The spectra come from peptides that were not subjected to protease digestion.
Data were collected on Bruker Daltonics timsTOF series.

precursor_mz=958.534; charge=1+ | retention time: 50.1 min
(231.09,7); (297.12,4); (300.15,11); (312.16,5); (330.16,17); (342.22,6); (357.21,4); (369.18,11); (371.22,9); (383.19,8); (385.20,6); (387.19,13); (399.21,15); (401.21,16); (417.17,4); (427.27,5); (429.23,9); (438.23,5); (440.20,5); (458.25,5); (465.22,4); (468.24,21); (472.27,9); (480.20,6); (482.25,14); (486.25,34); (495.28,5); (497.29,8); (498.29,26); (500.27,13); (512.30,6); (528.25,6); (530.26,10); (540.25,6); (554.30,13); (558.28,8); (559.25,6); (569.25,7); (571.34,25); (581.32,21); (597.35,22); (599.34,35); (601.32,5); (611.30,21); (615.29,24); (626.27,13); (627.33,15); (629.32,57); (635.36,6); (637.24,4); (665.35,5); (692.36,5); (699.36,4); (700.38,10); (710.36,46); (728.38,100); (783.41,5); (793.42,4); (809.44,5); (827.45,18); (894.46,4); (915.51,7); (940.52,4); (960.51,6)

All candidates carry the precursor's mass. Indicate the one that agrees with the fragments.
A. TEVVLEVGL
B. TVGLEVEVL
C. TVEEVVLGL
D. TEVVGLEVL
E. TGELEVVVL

D, i.e. TEVVGLEVL. In terms of matched b and y ions, the counts are 4 for A, 5 for B, 3 for C, 7 for D and 5 for E.

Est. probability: 98%
Fragment ions: 231.09 = b2, 300.15 = GLE internal, 330.16 = b3, 385.20 = EVVG internal, 399.21 = VGLE internal, 429.23 = b4, 468.24 = b5-H2O, 486.25 = b5, 512.30 = y5-H2O, 571.34 = a6, 581.32 = b6-H2O, 599.34 = b6, 700.38 = a7, 710.36 = b7-H2O, 728.38 = b7, 809.44 = b8-H2O, 827.45 = b8, 940.52 = precursor-H2O